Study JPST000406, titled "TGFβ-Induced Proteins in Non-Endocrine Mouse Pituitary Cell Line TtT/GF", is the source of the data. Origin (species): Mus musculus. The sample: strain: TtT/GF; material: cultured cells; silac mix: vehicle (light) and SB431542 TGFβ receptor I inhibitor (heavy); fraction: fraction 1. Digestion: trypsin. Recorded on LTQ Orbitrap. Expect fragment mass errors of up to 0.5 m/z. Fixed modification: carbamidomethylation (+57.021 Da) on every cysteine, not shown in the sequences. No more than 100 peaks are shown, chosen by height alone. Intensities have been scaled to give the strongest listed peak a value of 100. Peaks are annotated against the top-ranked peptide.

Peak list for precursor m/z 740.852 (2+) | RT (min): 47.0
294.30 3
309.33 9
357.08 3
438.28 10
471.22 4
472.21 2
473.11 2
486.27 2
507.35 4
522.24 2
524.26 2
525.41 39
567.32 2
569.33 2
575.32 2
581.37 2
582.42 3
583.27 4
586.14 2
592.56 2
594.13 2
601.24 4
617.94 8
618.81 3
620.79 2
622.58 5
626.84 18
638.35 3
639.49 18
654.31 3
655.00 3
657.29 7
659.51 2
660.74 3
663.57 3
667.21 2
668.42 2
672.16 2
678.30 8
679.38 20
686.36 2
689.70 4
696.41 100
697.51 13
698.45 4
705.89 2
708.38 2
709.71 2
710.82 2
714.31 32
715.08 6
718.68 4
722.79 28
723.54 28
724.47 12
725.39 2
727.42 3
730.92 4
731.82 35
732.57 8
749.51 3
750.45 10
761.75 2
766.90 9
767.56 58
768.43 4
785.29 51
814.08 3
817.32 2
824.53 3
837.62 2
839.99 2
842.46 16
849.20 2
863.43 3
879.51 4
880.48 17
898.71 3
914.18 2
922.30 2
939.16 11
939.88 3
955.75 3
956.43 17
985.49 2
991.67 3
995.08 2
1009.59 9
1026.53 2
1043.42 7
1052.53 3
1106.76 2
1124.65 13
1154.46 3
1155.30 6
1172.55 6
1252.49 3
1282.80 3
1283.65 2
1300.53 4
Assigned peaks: 309.33 -> y2 +QR[+6.0201] | 438.28 -> y3 +E | 525.41 -> y4 +S | 639.49 -> y5 +N | 696.41 -> y6 +G | 767.56 -> y7 +A | 880.48 -> y8 +L | 1009.59 -> y9 +E | 1124.65 -> y10 +D | 626.84 -> y11^2 +Q | 601.24 -> b5 | 714.31 -> b6 +L | 785.29 -> b7 +A | 842.46 -> b8 +G | 956.43 -> b9 +N | 1043.42 -> b10 +S | 1172.55 -> b11 +E | 1300.53 -> b12 +Q | 507.35 -> y4-H2O | 678.30 -> y6-H2O | 679.38 -> y6-NH3 | 749.51 -> y7-H2O | 750.45 -> y7-NH3 | 863.43 -> y8-NH3 | 583.27 -> b5-H2O | 824.53 -> b8-H2O | 1026.53 -> b10-NH3 | 1154.46 -> b11-H2O | 731.82 -> prec-H2O^2 | 697.51 -> y6+i
Proposed sequence: DLQDELAGNSEQR[+6.0201] - 0.99
Theoretical neutral mass: 1479.6897 Da
Bond coverage: 11 of 12
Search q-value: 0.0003
Neutral mass: 1479.689 Da
Order taken from the database: D1-L2